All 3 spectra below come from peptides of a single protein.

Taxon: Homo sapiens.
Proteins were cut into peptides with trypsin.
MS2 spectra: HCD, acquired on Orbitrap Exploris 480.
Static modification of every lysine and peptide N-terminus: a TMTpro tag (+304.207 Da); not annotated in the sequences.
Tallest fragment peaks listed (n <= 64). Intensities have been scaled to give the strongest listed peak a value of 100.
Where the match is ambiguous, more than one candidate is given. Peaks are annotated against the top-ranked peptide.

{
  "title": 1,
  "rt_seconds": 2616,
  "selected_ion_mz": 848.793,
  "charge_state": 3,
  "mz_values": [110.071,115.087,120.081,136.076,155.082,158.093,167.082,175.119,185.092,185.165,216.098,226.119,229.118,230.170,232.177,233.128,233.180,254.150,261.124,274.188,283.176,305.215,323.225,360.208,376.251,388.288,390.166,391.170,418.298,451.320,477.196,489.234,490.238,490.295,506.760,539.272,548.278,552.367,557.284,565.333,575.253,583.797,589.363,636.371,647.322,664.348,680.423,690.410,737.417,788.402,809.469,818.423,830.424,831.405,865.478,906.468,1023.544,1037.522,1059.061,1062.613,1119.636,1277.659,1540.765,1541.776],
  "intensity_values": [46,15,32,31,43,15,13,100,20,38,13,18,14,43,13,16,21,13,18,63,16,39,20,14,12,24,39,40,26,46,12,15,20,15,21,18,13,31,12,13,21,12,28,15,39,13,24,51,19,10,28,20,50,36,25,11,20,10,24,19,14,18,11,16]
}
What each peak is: 451.320 = y1, 552.367 = y2, 680.423 = y3, 809.469 = y4, 1062.613 = y7, 1119.636 = y8, 418.298 = b1, 565.333 = b2, 636.371 = b3, 737.417 = b4, 865.478 = b5, 305.215 = tag ion
Ranked matches:
1) LM[+15.9949]ATQM[+15.9949]TAAGLGPGVEQTK - 99%

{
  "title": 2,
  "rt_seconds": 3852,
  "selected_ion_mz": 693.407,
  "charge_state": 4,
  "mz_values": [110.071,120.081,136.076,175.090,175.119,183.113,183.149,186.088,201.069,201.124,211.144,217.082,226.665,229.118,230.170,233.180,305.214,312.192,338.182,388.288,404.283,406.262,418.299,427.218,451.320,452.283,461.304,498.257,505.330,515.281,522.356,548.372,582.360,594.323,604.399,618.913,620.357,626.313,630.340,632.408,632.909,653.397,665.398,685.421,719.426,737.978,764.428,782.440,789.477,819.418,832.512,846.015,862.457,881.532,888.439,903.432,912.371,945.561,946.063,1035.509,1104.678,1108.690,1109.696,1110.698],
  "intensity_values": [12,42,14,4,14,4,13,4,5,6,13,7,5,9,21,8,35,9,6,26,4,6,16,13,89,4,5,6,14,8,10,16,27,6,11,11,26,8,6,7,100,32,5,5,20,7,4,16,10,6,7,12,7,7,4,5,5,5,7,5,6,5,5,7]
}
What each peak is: 451.320 = y1, 582.360 = y2, 653.397 = y3, 782.440 = y4, 418.299 = b1, 505.330 = b2, 620.357 = b3, 719.426 = b4, 832.512 = b5, 632.909 = b6^2, 737.978 = b8^2, 846.015 = b10^2, 881.532 = b11^2, 945.561 = b12^2, 764.428 = y4-H2O, 183.149 = internal PL-CO, 201.124 = internal VE-CO, 211.144 = internal PL, 217.082 = internal TD, 229.118 = internal VE, 312.192 = internal PLT, 427.218 = internal PLTD, 498.257 = internal PLTDA, 626.313 = internal PLTDAQ, 305.214 = tag ion, 946.063 = b12^2 M+1
Ranked matches:
1) LSDVLKPLTDAQVEAMK - 99%

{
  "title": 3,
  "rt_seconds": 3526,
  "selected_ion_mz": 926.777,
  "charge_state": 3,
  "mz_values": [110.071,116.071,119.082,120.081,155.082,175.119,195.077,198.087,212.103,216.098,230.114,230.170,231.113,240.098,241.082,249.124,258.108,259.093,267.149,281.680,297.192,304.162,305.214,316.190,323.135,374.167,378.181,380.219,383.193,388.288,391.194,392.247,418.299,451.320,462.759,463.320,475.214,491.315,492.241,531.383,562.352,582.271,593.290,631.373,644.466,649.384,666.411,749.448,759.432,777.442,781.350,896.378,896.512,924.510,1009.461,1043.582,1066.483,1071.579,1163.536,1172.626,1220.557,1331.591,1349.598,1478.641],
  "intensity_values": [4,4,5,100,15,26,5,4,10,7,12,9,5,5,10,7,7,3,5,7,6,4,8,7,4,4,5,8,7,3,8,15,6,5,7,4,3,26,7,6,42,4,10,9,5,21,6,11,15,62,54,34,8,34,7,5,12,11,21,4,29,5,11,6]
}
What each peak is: 175.119 = y1, 304.162 = y2, 391.194 = y3, 492.241 = y4, 593.290 = y5, 781.350 = y7, 896.378 = y8, 1009.461 = y9, 1066.483 = y10, 1163.536 = y11, 582.271 = y11^2, 1220.557 = y12, 1349.598 = y13, 1478.641 = y14, 392.247 = b1, 491.315 = b2, 562.352 = b3, 649.384 = b4, 777.442 = b5, 924.510 = b6, 1071.579 = b7, 1172.626 = b8, 374.167 = y3-NH3, 475.214 = y4-NH3, 1331.591 = y13-H2O, 631.373 = b4-H2O, 759.432 = b5-H2O, 463.320 = a2, 749.448 = a5, 896.512 = a6, 1043.582 = a7, 155.082 = internal GP, 198.087 = internal SQ-H2O, 212.103 = internal GPG, 216.098 = internal SQ, 230.114 = internal TQ, 231.113 = internal FT-H2O, 240.098 = internal QE-H2O, 241.082 = internal EE-H2O, 249.124 = internal FT, 258.108 = internal QE, 259.093 = internal EE, 383.193 = internal PGID, 120.081 = immonium F, 305.214 = tag ion
Ranked matches:
1) SVASQFFTQEEGPGIDGMTTSER - 99%

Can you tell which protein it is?
Symplekin (SYMPK, Q92797).

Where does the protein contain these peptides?
SVASQFFTQEEGPGIDGMTTSER (13-35), LMATQMTAAGLGPGVEQTK (452-470), LSDVLKPLTDAQVEAMK (546-562).

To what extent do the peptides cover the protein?
Out of 1274 residues, 59; that is 5%.